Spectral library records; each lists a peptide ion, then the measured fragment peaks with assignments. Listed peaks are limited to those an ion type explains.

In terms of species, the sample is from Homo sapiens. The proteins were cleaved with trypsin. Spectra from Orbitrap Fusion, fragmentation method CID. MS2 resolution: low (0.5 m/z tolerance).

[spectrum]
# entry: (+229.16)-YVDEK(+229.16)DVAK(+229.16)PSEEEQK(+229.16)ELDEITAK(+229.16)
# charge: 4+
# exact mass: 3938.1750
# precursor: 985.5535
Peak m/z	Abund [%]	Annotation
548.4	8.2	y3
605.0	17.9	b6^2+
607.3	17.5	b3
772.5	8.5	y5-H2O
790.3	33.4	y5
791.3	8.2	y5 M+1
816.9	8.3	y10^2+
868.4	42.6	b9^2+
905.4	14.6	y6
911.1	61.4	y18^3+
945.8	20.6	y12^2+
1050.6	100.0	b19^3+
1093.5	31.9	b5
1102.2	32.3	y15^2+
1111.6	45.4	y21^3+
1150.0	19.1	y22^3+
1208.4	26.3	b6
1209.4	9.6	b6 M+1
1281.1	6.6	y16^2+
1366.5	17.7	y18^2+
1815.8	8.8	b10-NH3
Confidence in the match: 0.99

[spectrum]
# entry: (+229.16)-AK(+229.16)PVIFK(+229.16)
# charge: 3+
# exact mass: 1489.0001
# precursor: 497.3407
Peak m/z	Abund [%]	Annotation
301.2	13.8	b1
329.8	83.8	b2^2+
376.3	55.3	y1
427.8	81.5	b4^2+
484.4	52.1	b5^2+
491.5	100.0	prec-H2O^3+
523.3	60.9	y2
595.8	31.8	y6^2+
636.3	24.7	y3
832.4	38.8	y5
833.4	19.3	y5 M+1
Confidence in the match: 0.98

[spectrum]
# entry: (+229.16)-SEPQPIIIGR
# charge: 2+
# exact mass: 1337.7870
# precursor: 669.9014
Peak m/z	Abund [%]	Annotation
317.3	11.6	b1
418.4	21.5	a2
441.4	6.4	y4-NH3
446.3	48.8	b2
661.2	96.5	prec-H2O^2+
881.4	19.2	b6
893.6	100.0	y8
994.5	23.6	b7
Confidence in the match: 0.98

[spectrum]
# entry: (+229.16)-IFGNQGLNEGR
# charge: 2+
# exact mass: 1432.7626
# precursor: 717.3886
Peak m/z	Abund [%]	Annotation
232.3	6.0	y2
315.3	7.6	a1
490.4	12.5	b2
645.5	14.1	y6
708.8	100.0	prec-H2O^2+
789.4	8.9	b5
944.5	24.3	y9
959.5	13.8	b7
1091.6	46.7	y10
Confidence in the match: 0.99

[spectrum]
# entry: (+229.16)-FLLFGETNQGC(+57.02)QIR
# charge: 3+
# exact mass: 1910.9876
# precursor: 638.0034
Peak m/z	Abund [%]	Annotation
288.2	10.2	y2
416.3	13.6	y3
438.2	8.4	y7^2+
488.9	17.1	y8^2+
490.3	11.3	b2
510.3	7.7	b7-H2O^2+
519.5	19.0	b7^2+
576.3	34.6	y4 or b8^2+
633.3	18.8	y5
669.0	29.6	b10^2+
749.0	9.6	b11^2+
750.4	36.1	b4
761.4	26.0	y6
807.4	11.1	b5
869.5	100.0	b13^2+
875.3	17.7	y7
Confidence in the match: 0.99